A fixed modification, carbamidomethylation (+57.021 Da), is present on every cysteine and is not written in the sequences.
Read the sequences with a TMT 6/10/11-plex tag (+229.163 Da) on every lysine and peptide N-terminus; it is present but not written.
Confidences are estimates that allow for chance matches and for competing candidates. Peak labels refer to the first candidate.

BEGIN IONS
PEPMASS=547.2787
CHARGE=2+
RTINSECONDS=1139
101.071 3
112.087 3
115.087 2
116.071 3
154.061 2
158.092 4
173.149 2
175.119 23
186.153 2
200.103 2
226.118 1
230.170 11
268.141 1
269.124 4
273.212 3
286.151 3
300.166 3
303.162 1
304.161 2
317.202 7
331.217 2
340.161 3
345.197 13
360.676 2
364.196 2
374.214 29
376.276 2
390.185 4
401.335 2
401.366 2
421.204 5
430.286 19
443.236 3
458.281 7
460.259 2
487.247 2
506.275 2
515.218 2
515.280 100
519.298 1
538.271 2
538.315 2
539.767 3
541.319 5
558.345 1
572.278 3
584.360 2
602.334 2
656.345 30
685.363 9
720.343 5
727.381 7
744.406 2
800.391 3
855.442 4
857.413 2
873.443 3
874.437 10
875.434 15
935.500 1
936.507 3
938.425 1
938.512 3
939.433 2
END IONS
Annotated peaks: 175.119 is y1; 374.214 is y3; 345.197 is b1; 458.281 is b2; 720.343 is b4; 158.092 is y1-NH3; 286.151 is y2-NH3; 572.278 is y5-CH4SO; 685.363 is y6-CH4SO; 541.319 is b3-CH4SO; 656.345 is b4-CH4SO; 727.381 is b5-CH4SO; 855.442 is b6-CH4SO; 317.202 is a1; 430.286 is a2; 515.280 is precursor-CH4SO²⁺; 538.271 is precursor-H2O²⁺; 101.071 is Q immonium; 112.087 is R-NH3 immonium; 230.170 is cleaved tag
What it could be:
* DIM[Oxidation]DAQR: 95%
Mods: oxidation on M3; Calculated monoisotopic mass: 1092.5436 Da; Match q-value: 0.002; Protein: Signal recognition particle receptor subunit alpha (Srpra, Q3KRC3); Protein's organism: Rattus norvegicus; Neutral mass: 1092.543 Da

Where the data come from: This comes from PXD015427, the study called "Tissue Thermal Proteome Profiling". Organism of origin: Rattus norvegicus. Proteolysis was carried out with trypsin. Peptides were fragmented with HCD and the spectra were recorded on Q Exactive.